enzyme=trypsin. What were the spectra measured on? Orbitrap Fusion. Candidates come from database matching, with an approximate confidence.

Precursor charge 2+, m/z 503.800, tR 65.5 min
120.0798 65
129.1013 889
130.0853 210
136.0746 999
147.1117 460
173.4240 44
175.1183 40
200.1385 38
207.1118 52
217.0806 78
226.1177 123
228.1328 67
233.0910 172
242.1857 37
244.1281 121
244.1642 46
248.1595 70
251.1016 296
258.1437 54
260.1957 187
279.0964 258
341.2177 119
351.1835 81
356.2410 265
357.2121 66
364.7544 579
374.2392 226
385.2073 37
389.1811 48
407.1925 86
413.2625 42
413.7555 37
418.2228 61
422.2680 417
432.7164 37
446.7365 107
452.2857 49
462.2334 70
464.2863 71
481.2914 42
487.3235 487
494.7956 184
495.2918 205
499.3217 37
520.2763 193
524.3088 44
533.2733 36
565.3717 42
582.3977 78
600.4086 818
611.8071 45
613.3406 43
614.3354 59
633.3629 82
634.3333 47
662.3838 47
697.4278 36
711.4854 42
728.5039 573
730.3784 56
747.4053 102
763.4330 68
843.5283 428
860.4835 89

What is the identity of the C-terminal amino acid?
Lysine (K)

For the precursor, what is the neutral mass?
First m/z − 1.00728, then × 2: 1005.585 Da.

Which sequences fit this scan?
* YDKLLNLK [confident]

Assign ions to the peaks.
y_1-H2O = 129.1013 | y_1-NH3 = 130.0853 | imm. Y = 136.0746 | y_1 = 147.1117 | internal LN-CO = 200.1385 | internal LN = 228.1328 | y_2-H2O = 242.1857 | internal DK = 244.1281 | y_4²⁺ = 244.1642 | a_2 = 251.1016 | y_2 = 260.1957 | b_2 = 279.0964 | internal LLN = 341.2177 | y_6-NH3²⁺ = 356.2410 | y_3-NH3 = 357.2121 | y_6²⁺ = 364.7544 | y_3 = 374.2392 | b_3-H2O = 389.1811 | b_3 = 407.1925 | y_7-H2O²⁺ = 413.2625 | y_7-NH3²⁺ = 413.7555 | y_7²⁺ = 422.2680 | y_4 = 487.3235 | precursor-H2O²⁺ = 494.7956 | precursor-NH3²⁺ = 495.2918 | b_4 = 520.2763 | y_5 = 600.4086 | b_5 = 633.3629 | y_6-NH3 = 711.4854 | y_6 = 728.5039 | b_6-NH3 = 730.3784 | b_6 = 747.4053 | y_7 = 843.5283 | b_7 = 860.4835

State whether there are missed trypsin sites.
1; cleavage was missed after K3.

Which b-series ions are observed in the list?
b2, b3, b4, b5, b6 and b7.

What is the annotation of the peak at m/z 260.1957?
At m/z 260.1957 the ion is y_2, which denotes the last 2 residues (LK), charge 1+.

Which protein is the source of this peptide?
Sugar-binding protein (WMQ36_28055, A0ABV1DFM2, Enterocloster hominis), residues 100 to 107.